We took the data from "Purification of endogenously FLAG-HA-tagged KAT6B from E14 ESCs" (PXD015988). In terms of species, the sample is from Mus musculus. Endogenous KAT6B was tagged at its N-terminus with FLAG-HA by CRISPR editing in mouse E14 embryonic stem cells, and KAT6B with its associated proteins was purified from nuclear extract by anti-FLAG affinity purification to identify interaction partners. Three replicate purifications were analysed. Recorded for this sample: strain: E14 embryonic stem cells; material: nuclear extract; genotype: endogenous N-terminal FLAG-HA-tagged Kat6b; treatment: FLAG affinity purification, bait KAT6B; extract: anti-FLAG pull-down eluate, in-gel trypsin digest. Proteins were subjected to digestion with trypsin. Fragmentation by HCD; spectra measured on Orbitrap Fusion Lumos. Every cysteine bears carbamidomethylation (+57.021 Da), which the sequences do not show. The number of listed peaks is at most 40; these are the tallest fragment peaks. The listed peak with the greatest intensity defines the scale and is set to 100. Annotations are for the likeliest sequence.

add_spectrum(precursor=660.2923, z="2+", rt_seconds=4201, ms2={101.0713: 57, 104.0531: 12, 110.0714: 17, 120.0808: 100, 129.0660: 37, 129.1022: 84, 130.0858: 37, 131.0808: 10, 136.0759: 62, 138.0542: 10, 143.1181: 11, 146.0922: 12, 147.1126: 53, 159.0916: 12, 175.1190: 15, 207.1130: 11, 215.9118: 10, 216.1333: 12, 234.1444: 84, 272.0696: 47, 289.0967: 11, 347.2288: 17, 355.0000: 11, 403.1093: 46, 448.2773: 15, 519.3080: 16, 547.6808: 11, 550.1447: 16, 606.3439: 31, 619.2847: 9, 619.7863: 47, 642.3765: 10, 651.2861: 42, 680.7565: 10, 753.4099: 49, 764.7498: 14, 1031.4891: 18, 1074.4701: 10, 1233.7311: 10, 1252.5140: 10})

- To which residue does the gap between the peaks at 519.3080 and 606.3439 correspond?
  A gap of 87.0359 fits serine (S), residue mass 87.0320.

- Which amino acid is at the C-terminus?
  Lysine, i.e. K.

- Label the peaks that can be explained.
  101.0713 (a1+), 104.0531 (immonium M), 120.0808 (immonium F), 129.1022 (y1-H2O+), 130.0858 (y1-NH3+), 147.1126 (y1+), 216.1333 (y2-H2O+), 234.1444 (y2+), 272.0696 (b2-NH3+), 289.0967 (b2+), 347.2288 (y3+), 403.1093 (b3-NH3+), 448.2773 (y4+), 519.3080 (y5+), 550.1447 (b4-NH3+), 606.3439 (y6+), 651.2861 (p-H2O++), 753.4099 (y7+), 1031.4891 (y9+)

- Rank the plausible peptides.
  #1 QCMM(+15.99)FSATLSK [high]

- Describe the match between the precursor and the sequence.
  The error is -1.5 ppm, given a calculated m/z of 660.2933.

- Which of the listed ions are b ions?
  b2.